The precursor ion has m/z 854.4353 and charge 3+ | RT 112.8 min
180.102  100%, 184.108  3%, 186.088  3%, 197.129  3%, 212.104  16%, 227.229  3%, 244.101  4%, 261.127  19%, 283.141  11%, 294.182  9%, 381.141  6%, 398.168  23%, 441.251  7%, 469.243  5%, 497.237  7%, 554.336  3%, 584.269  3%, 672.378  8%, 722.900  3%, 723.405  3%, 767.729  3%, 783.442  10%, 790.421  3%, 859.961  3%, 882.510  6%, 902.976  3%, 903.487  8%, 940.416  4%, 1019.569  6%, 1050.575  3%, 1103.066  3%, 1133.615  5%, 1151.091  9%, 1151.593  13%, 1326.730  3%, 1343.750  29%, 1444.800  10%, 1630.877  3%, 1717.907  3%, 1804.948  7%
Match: IM[+15.9949]PNADVSSWTPLNHVTQLFFK (confidence 99%)
Elemental formula: C118H177N29O33S; Explained intensity: 56%; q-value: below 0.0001; Measured neutral mass: 2560.284 Da; Order not shown by the fragments: I1-M2, P3-V7, P12-L13, T17-Q18, F21-K22
Interpreted peaks: y11 at 1343.750, PNAD internal at 398.168, b2 at 261.127, y20 2+ M+1 at 1151.593, PNA internal at 283.141, y6 at 783.442, y12 at 1444.800, y2 at 294.182, y20 2+ at 1151.091, y11 2+ at 672.378, y3 at 441.251, PNADV internal at 497.237, y15 at 1804.948, y8 at 1019.569, y7 at 882.510, y9 at 1133.615, y13 at 1630.877, y12 2+ M+1 at 723.405, y14 at 1717.907, y4 at 554.336, PNADVS internal at 584.269, y12 2+ at 722.900, y11-NH3 at 1326.730, b2-CH4SO at 197.129, y15 2+ at 902.976, y20 3+ at 767.729

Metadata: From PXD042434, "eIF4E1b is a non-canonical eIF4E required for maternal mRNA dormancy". Organism: Danio rerio. The protease here was trypsin. Dissociation method: HCD.